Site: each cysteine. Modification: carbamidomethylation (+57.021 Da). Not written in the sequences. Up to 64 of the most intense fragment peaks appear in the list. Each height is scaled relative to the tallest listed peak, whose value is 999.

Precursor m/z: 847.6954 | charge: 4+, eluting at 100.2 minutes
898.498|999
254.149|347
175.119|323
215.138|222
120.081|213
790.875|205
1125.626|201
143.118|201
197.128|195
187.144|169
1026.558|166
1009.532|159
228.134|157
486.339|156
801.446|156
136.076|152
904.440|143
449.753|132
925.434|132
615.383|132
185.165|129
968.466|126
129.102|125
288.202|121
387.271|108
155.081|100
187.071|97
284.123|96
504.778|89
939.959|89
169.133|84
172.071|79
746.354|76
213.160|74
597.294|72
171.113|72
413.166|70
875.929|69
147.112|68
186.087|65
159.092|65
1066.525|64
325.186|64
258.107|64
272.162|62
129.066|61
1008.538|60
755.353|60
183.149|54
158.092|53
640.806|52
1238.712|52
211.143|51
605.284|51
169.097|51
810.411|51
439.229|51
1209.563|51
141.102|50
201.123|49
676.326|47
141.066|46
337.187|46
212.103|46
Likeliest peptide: SSTLAHNVDFHAATGALGGAGLTLVQPGEEVVLR
Estimated probability: 0.99
Modifications: none | Molecular formula: C148H239N43O48 | Calculated monoisotopic mass: 3386.7583 Da | Error: -1.7 ppm | Intensity explained: 87% | Order not fixed by the main ion series: S1-H6, N7-V8, F10-H11, T14-G15, L17-G18, L22-T23, G28-E29
Matched peaks: imm(F) at 120.081, int(GA) at 129.066, int(LG-CO) at 143.118, int(PG) at 155.081, y1-NH3 at 158.092, int(LG) at 171.113, y1 at 175.119, int(LV-CO) at 185.165, int(GGA) at 186.087, int(GE) at 187.071, int(TL-CO) at 187.144, int(TL-H2O) at 197.128, int(LV) at 213.160, int(TL) at 215.138, int(VQ) at 228.134, int(GLT-H2O) at 254.149, b3-H2O at 258.107, int(GLT) at 272.162, int(PGE) at 284.123, y2 at 288.202, int(VQP) at 325.186, y3 at 387.271, int(PGEE) at 413.166, y8++ at 449.753, y4 at 486.339, y9-H2O++ at 504.778, b6 at 597.294, b11++ at 605.284, y5 at 615.383, b12++ at 640.806, b13++ at 676.326, b15-H2O++ at 746.354, b15++ at 755.353, b16++ at 790.875, y7 at 801.446, b8 at 810.411, b18++ at 875.929, y8 at 898.498, b19++ at 904.440, b9 at 925.434, b20++ at 939.959, b21++ at 968.466, y9-H2O at 1008.538, y9-NH3 at 1009.532, y9 at 1026.558, b23-H2O++ at 1066.525, y10 at 1125.626, b11 at 1209.563, y11 at 1238.712

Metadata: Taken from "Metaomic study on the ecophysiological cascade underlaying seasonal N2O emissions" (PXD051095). Long-term metaproteomics, resolved with metagenomes, was combined with ex situ kinetic tests to study the ecophysiology of a nitrous oxide (N2O)-emitting wastewater treatment plant community across seasons. The aim was to find the environmental and operational triggers of nitrification imbalance that lead to N2O emissions. Runs are activated sludge biomass samples collected over time. The sample: organism: wastewater treatment plant microbial community; extract: total protein, tryptic peptides. Digestion: trypsin. MS2 spectra: HCD, acquired on Q Exactive Plus.